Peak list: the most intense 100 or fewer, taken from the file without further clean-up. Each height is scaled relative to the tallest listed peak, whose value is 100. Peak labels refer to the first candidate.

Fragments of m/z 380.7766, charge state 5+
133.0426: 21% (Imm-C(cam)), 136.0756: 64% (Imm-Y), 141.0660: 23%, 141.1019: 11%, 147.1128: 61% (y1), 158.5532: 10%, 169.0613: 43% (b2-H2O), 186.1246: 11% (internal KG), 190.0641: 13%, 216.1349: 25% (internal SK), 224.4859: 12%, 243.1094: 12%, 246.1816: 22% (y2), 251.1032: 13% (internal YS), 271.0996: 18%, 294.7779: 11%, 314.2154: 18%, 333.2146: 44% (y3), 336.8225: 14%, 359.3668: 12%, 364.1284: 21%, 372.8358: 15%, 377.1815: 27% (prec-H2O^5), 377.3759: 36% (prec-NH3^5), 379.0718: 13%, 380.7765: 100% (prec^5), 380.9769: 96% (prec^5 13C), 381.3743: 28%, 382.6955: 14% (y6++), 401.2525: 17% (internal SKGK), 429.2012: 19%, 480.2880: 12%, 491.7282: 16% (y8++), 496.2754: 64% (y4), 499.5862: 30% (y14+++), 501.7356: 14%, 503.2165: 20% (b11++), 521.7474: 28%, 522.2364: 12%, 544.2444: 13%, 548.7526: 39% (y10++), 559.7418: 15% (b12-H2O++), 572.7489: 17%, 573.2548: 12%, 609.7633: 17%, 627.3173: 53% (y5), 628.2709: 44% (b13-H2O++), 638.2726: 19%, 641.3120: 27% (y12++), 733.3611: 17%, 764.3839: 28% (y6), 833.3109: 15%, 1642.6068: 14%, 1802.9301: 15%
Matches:
1. EGGC[Carbamidomethyl]SKGKGGSMHMYSVK [firm]
Mods: carbamidomethylation on C4
Chemical formula: C77H126N24O26S3
Precursor mass error: +1.5 ppm
Matched intensity: 67%
Backbone bonds with an ion: 11 of 17
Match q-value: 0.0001
Precursor neutral mass: 1898.847 Da

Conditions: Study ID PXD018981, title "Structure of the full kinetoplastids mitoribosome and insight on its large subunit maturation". The study covers Leishmania tarentolae and Trypanosoma cruzi cruzi. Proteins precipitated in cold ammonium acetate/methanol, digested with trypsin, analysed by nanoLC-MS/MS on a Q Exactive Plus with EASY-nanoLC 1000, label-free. The peptides come from proteins digested with trypsin.